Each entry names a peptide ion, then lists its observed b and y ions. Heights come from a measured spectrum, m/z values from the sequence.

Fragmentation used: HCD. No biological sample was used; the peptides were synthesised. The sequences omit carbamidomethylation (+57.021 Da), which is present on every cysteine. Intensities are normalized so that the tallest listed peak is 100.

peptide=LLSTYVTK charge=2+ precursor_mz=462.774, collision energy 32
147.1128 6 y1
227.1754 20 b2
248.1605 34 y2
255.6497 1 y4 2+
314.2074 1 b3
347.2289 17 y3
510.2922 12 y4
611.3399 9 y5
698.3719 100 y6
811.4560 24 y7

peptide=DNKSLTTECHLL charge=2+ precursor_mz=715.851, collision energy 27
132.1019 3 y1
230.0771 11 b2
245.1860 13 y2
358.1721 23 b3
382.2449 21 y3
445.2041 27 b4
542.2755 27 y4
558.2882 19 b5
593.7615 100 b10 2+
601.3159 49 y10 2+
650.3035 91 b11 2+
658.3373 74 y11 2+
671.3181 13 y5
772.3658 32 y6
873.4135 57 y7
889.4261 8 b8
986.4976 36 y8
1049.4568 13 b9
1073.5295 81 y9
1201.6245 4 y10

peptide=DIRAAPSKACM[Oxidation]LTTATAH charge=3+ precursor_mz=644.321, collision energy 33
156.0768 100 y1
227.1139 17 y2
229.1183 5 b2
264.1505 1 b5 2+
312.6768 1 b6 2+
328.1616 7 y3
356.1928 1 b7 2+
385.2194 4 b3
399.1987 5 y4
420.2403 1 b8 2+
455.7589 7 b9 2+
456.2565 5 b4
500.2463 7 y5
511.2257 2 y9 2+
527.2936 21 b5
535.7742 3 b10 2+
601.2940 10 y6
609.2919 1 b11 2+
610.7917 1 y11 2+
624.3464 2 b6
665.8339 1 b12 2+
702.8342 2 y13 2+
711.3784 9 b7
714.3781 6 y7
716.3578 1 b13 2+
766.8816 1 b14 2+
802.4001 1 b15 2+
861.4135 2 y8
888.4426 1 b17 2+
910.5105 3 b9
1021.4442 1 y9
1092.4812 1 y10

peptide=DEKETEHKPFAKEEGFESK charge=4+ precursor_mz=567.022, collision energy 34
147.1128 42 y1
234.1448 66 y2
245.0768 13 b2
363.1874 10 y3
373.1718 4 b3
423.5434 9 y11 3+
435.1854 5 b7 2+
477.2324 9 y8 2+
480.9088 6 b12 3+
499.2329 37 b8 2+
502.2144 10 b4
510.2558 6 y4
511.9281 8 y13 3+
512.7509 6 y9 2+
567.2773 100 y5
586.2852 20 y10 2+
588.6248 4 y15 3+
631.6390 11 y16 3+
634.8115 94 y11 2+
656.8120 4 b11 2+
674.3373 17 y17 3+
696.3199 27 y6
698.8590 8 y12 2+
732.3046 5 b6
825.3625 28 y7
869.3635 16 b7
953.4575 10 y8
1024.4945 17 y9
1268.6157 6 y11

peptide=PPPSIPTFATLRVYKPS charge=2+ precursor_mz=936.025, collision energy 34
195.1128 17 b2
203.1026 55 y2
379.1976 12 b4
492.2816 15 b5
690.3821 13 b7
690.3877 13 y12 2+
834.9772 8 b15 2+
838.9722 10 y15 2+
887.4985 75 y16 2+
1379.7682 100 y12
1676.9370 27 y15

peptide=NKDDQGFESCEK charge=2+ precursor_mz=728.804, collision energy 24
147.1128 13 y1
243.1452 39 b2
276.1554 9 y2
358.1721 29 b3
436.1860 12 y3
473.1991 56 b4
523.2181 41 y4
601.2576 18 b5
652.2607 26 y5
655.7513 3 b11 2+
658.2791 5 b6
671.7827 49 y11 2+
799.3291 12 y6
805.3475 14 b7
856.3505 49 y7
934.3901 22 b8
984.4091 43 y8
1099.4360 36 y9
1181.4528 5 b10
1214.4630 100 y10
1310.4954 13 b11

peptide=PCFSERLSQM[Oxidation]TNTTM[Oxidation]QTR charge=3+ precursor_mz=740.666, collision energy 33
175.1190 44 y1
258.0907 100 b2
276.1666 13 y2
404.2252 12 y3
405.1591 11 b3
551.2606 16 y4
553.2584 19 b9 2+
626.7761 14 b10 2+
652.3083 20 y5
753.3560 22 y6
867.3989 50 y7
908.4198 38 y15 2+
968.4466 34 y8
977.4509 10 b8
981.9540 62 y16 2+
1061.9694 51 y17 2+
1115.4819 13 y9

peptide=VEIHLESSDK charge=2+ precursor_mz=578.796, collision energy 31
147.1128 23 y1
229.1183 95 b2
262.1397 12 y2
342.2024 4 b3
349.1718 7 y3
408.1983 100 y7 2+
436.2038 25 y4
464.7404 87 y8 2+
479.2613 27 b4
529.2617 32 y9 2+
565.2464 38 y5
592.3453 14 b5
678.3304 84 y6
721.3879 11 b6
808.4199 4 b7
815.3893 89 y7
895.4520 2 b8
928.4734 47 y8
1010.4789 12 b9
1057.5160 12 y9

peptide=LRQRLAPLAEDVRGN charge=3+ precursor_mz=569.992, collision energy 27
133.0608 6 y1
190.0822 1 y2
270.1924 1 b2
277.6797 2 b4 2+
369.7403 4 b6 2+
445.2518 44 y4
474.8087 1 b8 2+
485.7513 6 y9 2+
510.3273 1 b9 2+
560.2787 3 y5
574.8486 4 b10 2+
632.3621 100 b11 2+
681.8962 2 b12 2+
689.3213 3 y6
719.8917 4 y13 2+
760.3584 5 y7
873.4424 1 y8
970.4952 2 y9